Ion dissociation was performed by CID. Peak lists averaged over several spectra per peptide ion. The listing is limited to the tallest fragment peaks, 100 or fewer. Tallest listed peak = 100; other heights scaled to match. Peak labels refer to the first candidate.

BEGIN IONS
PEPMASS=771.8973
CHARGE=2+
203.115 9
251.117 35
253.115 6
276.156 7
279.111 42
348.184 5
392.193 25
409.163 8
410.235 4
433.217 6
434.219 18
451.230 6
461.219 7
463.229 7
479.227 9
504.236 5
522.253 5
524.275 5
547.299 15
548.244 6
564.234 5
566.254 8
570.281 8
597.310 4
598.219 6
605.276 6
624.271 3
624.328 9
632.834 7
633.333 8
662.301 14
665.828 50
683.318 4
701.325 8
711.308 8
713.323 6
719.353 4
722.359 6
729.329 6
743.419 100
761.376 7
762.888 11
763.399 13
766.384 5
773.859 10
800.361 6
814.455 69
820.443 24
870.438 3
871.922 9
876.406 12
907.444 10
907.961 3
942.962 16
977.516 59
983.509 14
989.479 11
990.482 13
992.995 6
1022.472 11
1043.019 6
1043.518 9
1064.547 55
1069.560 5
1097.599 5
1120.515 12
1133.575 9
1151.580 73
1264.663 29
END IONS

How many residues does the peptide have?
The peptide has 14 residues.

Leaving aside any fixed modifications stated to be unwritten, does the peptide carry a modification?
Modifications to report: none.

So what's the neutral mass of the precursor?
1541.780 Da, which is the difference m/z − 1.00728 multiplied by 2.

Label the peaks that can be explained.
276.16 is y2+ +EK, 434.22 is y4+ +SA, 547.30 is y5+ +I, 743.42 is y7+ +PV, 814.46 is y8+ +A, 977.52 is y9+ +Y, 1064.55 is y10+ +S, 1151.58 is y11+ +S, 1264.66 is y12+ +L, 632.83 is y12++, 279.11 is b2+ +FM, 392.19 is b3+ +L, 479.23 is b4+ +S, 566.25 is b5+ +S, 800.36 is b7+ +YA, 1133.58 is y11-H2O+, 624.33 is y12-NH3++, 461.22 is b4-H2O+, 548.24 is b5-H2O+, 711.31 is b6-H2O+, 251.12 is a2+, 451.23 is a4+, 762.89 is precursor-H2O++, 409.16 is internal SSYA, 597.31 is internal PVISAE, 633.33 is y12++ 13C, 763.40 is precursor-H2O++ 13C

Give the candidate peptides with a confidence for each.
FMLSSYAPVISAEK (99%)

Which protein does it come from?
Tubulin alpha-2 chain (TUBA2, P14641), residues 267 to 280 (shared; other genes: 3).

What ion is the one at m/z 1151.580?
That's y11+ at m/z 1151.580, in other words the last 11 residues (SSYAPVISAEK), charge 1+.